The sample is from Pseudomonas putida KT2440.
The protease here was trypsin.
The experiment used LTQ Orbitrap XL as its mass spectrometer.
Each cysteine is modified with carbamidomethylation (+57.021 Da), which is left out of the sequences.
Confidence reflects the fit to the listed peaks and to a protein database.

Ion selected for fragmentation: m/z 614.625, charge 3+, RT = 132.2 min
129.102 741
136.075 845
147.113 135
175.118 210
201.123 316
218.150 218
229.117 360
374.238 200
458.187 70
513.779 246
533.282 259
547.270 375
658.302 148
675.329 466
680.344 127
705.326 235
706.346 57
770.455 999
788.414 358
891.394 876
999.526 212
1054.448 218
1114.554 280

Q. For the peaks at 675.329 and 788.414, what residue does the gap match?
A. The residue mass of leucine or isoleucine (L/I) is 113.084, which matches the gap of 113.085.

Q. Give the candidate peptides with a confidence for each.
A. FRGADSAADYLQDVDAK, probability 0.90

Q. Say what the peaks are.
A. {"147.11": "y1", "218.15": "y2", "675.33": "y6", "788.41": "y7", "705.33": "b7", "891.39": "b9", "1054.45": "b10", "129.10": "y1-H2O", "201.12": "y2-NH3", "658.30": "y6-NH3", "458.19": "internal-QDVD", "136.08": "immonium Y"}

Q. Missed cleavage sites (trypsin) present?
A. 1 skipped, after R2.